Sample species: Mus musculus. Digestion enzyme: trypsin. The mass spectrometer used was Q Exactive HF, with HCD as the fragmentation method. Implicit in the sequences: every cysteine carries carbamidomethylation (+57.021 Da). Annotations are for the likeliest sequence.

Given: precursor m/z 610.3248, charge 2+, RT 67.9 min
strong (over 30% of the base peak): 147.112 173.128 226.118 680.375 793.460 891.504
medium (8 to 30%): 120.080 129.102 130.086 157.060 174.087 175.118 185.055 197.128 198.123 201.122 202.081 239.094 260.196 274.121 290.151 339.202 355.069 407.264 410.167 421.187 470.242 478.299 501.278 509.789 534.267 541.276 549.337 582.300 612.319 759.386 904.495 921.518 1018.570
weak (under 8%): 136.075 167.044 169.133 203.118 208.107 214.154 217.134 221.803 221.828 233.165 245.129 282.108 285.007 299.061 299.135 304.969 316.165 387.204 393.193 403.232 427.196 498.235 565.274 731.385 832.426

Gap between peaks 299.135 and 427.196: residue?
The gap amounts to 128.061; the matching residue is glutamine (Q) at residue mass 128.059.

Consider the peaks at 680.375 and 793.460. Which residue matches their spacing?
It works out to 113.085, which fits leucine or isoleucine (L/I) (residue mass 113.084).

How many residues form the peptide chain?
Length: 11 residues.

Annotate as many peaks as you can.
147.112 -> y(1) +K | 260.196 -> y(2) +I | 407.264 -> y(3) +F | 478.299 -> y(4) +A | 549.337 -> y(5) +A | 680.375 -> y(6) +M | 793.460 -> y(7) +L | 921.518 -> y(8) +Q | 1018.570 -> y(9) +P | 509.789 -> y(9)(2+) | 202.081 -> b(2) +SN | 299.135 -> b(3) +P | 427.196 -> b(4) +Q | 129.102 -> y(1)-H2O | 130.086 -> y(1)-NH3 | 904.495 -> y(8)-NH3 | 501.278 -> y(9)-NH3(2+) | 185.055 -> b(2)-NH3 | 282.108 -> b(3)-NH3 | 410.167 -> b(4)-NH3 | 174.087 -> a(2) | 198.123 -> int PQ-CO | 217.134 -> int LM-CO | 226.118 -> int PQ | 245.129 -> int LM | 274.121 -> int MAA | 290.151 -> int AAF | 316.165 -> int LMA | 339.202 -> int PQL | 387.204 -> int LMAA | 403.232 -> int AAFI | 421.187 -> int MAAF | 470.242 -> int PQLM | 541.276 -> int PQLMA | 612.319 -> int PQLMAA | 120.080 -> immonium F

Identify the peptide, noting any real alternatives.
  SNPQLMAAFIK 99%

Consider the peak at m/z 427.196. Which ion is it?
It is b(4) at m/z 427.196: the first 4 residues (SNPQ), charge 1+.

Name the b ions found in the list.
b2, b3 and b4.

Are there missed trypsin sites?
There are none.

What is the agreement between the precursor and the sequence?
From the calculated m/z, 610.3288, an error of -6.6 ppm follows.